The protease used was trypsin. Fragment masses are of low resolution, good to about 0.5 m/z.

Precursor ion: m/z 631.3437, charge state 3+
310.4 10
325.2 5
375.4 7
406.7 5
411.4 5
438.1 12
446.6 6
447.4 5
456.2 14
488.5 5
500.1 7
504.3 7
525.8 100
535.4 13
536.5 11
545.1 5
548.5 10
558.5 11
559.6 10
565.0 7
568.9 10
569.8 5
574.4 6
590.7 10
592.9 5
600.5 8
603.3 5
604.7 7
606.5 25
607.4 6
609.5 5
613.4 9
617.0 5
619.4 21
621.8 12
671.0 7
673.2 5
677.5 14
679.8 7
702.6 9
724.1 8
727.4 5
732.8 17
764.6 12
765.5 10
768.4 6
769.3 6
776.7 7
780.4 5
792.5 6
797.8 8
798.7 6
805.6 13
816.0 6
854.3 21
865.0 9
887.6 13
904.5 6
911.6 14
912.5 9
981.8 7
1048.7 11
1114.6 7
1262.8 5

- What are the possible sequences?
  {"VDTIAPVITAFSAAPGAYK": "confident, 99%"}

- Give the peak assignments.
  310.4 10 y2
325.2 5 ?
375.4 7 ?
406.7 5 ?
411.4 5 b4-H2O
438.1 12 ?
446.6 6 ?
447.4 5 ?
456.2 14 y9^2 or b9^2
488.5 5 ?
500.1 7 ?
504.3 7 ?
525.8 100 ?
535.4 13 y5
536.5 11 ?
545.1 5 ?
548.5 10 ?
558.5 11 ?
559.6 10 ?
565.0 7 b11^2
568.9 10 ?
569.8 5 ?
574.4 6 ?
590.7 10 ?
592.9 5 ?
600.5 8 ?
603.3 5 ?
604.7 7 ?
606.5 25 y6
607.4 6 y6 13C
609.5 5 ?
613.4 9 ?
617.0 5 ?
619.4 21 ?
621.8 12 ?
671.0 7 ?
673.2 5 ?
677.5 14 y7
679.8 7 ?
702.6 9 ?
724.1 8 ?
727.4 5 ?
732.8 17 y15^2
764.6 12 y8
765.5 10 ?
768.4 6 ?
769.3 6 ?
776.7 7 ?
780.4 5 ?
792.5 6 ?
797.8 8 ?
798.7 6 ?
805.6 13 ?
816.0 6 ?
854.3 21 ?
865.0 9 ?
887.6 13 ?
904.5 6 ?
911.6 14 y9
912.5 9 y9 13C
981.8 7 b10
1048.7 11 ?
1114.6 7 ?
1262.8 5 ?

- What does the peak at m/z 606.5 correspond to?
  At m/z 606.5 the ion is y6, which denotes the last 6 residues (APGAYK), charge 1+.

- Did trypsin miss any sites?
  It has none.